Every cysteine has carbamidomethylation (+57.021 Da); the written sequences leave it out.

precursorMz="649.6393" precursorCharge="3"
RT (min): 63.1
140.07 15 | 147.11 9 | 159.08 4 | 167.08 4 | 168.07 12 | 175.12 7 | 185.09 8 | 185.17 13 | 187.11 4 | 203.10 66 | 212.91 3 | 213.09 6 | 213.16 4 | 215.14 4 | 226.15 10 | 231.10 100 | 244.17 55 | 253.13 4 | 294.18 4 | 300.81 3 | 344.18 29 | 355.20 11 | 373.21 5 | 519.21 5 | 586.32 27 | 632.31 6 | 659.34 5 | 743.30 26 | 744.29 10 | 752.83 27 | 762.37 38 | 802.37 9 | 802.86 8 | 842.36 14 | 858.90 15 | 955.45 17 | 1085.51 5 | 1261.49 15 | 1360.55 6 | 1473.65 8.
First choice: TEIVPDRDGSDPYEEPK (high)
Error: +2.9 ppm; Share of listed intensity explained: 65%; Bonds covered: 7 of 16; Protein match: Ethanolamine-phosphate cytidylyltransferase (Pcyt2, O88637); Protein positions: 328-344; Protein's organism: Rattus norvegicus; Neutral mass: 1945.896 Da; Order not fixed by the main ion series: T1-E2, P5-D11, P12-E14
Identified fragments:
140.07 15 = unknown | 147.11 9 = y1 | 159.08 4 = unknown | 167.08 4 = unknown | 168.07 12 = unknown | 175.12 7 = unknown | 185.09 8 = unknown | 185.17 13 = IV-CO internal | 187.11 4 = y3 2+ | 203.10 66 = a2 | 212.91 3 = unknown | 213.09 6 = b2-H2O | 213.16 4 = IV internal | 215.14 4 = unknown | 226.15 10 = y2-H2O | 231.10 100 = b2 | 244.17 55 = y2 | 253.13 4 = unknown | 294.18 4 = unknown | 300.81 3 = unknown | 344.18 29 = b3 | 355.20 11 = y3-H2O | 373.21 5 = y3 | 519.21 5 = PYEE internal | 586.32 27 = unknown | 632.31 6 = unknown | 659.34 5 = unknown | 743.30 26 = unknown | 744.29 10 = unknown | 752.83 27 = y13 2+ | 762.37 38 = y6 | 802.37 9 = y14 2+ | 802.86 8 = unknown | 842.36 14 = unknown | 858.90 15 = y15 2+ | 955.45 17 = unknown | 1085.51 5 = unknown | 1261.49 15 = unknown | 1360.55 6 = unknown | 1473.65 8 = unknown.

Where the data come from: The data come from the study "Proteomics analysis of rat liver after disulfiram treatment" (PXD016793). Taxonomy: Rattus norvegicus. Liver homogenized in sodium deoxycholate buffer, reduced/alkylated (TCEP, chloroacetamide), trypsin digested, SDB-RPS StageTip cleanup; nanoLC C18 120 min gradient, Q Exactive HF-X DDA top20 HCD positive mode; MaxQuant LFQ. Sample details: strain: Sprague-Dawley; material: liver; treatment: none (standard diet alone); dose: 0 mg/kg body weight; medium: standard diet; time: 12 weeks. The proteins underwent trypsin digestion. Note that fragmentation was by HCD.